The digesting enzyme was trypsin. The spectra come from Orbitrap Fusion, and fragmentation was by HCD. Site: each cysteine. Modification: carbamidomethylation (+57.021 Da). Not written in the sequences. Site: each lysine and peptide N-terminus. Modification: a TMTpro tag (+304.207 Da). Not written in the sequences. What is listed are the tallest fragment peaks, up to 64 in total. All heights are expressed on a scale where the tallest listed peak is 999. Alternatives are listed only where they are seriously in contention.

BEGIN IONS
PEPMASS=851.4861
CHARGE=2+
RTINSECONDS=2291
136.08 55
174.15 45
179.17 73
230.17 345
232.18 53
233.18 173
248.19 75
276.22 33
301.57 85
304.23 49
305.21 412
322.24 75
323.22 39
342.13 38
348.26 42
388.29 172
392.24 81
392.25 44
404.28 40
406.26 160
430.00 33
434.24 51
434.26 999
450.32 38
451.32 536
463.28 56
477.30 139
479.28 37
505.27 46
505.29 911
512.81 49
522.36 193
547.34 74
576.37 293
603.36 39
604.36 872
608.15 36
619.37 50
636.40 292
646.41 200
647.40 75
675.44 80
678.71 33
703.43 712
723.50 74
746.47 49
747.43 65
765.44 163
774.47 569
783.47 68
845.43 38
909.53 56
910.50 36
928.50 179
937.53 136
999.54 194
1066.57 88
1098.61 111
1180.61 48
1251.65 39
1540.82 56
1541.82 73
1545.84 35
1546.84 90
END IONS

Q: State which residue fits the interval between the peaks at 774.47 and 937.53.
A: The separation is 163.06, consistent with tyrosine (Y) at residue mass 163.06.

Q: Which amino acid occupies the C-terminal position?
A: Lysine [K].

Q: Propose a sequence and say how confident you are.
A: EAVVAYENAK
ID confidence: 0.99
Other possibilities: none

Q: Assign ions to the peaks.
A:
451.32 → y1
522.36 → y2
636.40 → y3
765.44 → y4
928.50 → y5
999.54 → y6
1098.61 → y7
434.26 → b1
505.29 → b2
604.36 → b3
703.43 → b4
774.47 → b5
937.53 → b6
1066.57 → b7
1180.61 → b8
1251.65 → b9
619.37 → y3-NH3
747.43 → y4-H2O
910.50 → y5-H2O
406.26 → a1
477.30 → a2
576.37 → a3
675.44 → a4
746.47 → a5
909.53 → a6
136.08 → immonium Y
305.21 → cleaved tag